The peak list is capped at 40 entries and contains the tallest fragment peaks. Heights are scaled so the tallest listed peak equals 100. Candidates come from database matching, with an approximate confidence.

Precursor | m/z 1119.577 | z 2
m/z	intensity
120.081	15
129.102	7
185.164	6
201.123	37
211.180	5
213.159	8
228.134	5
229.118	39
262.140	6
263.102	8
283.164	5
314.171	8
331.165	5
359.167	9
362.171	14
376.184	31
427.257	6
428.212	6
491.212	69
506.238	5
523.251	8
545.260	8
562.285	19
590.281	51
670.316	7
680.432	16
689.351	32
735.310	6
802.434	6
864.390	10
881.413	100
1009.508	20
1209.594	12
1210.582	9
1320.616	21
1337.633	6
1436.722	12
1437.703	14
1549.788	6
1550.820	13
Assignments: 881.41 -> y7 | 491.21 -> b4 | 590.28 -> b5 | 229.12 -> b2 | 201.12 -> a2 | 689.35 -> b6 | 376.18 -> b3 | 1320.62 -> y11-NH3 | 1009.51 -> y8 | 562.29 -> a5 | 120.08 -> F immonium | 362.17 -> int(FDV) | 1550.82 -> b14-H2O | 1436.72 -> y12 | 1209.59 -> y10 | 864.39 -> y7-NH3 | 359.17 -> int(PNF) | 314.17 -> int(DVV) | 213.16 -> int(VI) | 263.10 -> int(FD) | 523.25 -> y4 | 129.10 -> y1-H2O | 670.32 -> y5 | 735.31 -> int(PNFFND) | 802.43 -> b7 | 428.21 -> int(VQAE) | 1337.63 -> y11 | 427.26 -> int(DVVI) | 185.16 -> int(VI-CO) | 1549.79 -> y13 | 262.14 -> y2 | 506.24 -> int(PNFF) | 228.13 -> int(VQ)
Interpretation: DLFDVVIVQAEKPNFFNDK, 99%
Chemical formula: C104H156N24O31 | Calculated mass: 2237.1368 Da | Matched intensity: 91% | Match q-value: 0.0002

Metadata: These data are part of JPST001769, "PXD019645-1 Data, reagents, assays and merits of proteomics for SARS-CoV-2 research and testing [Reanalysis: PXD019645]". The proteins underwent trypsin digestion. Data acquired on Orbitrap Fusion Lumos.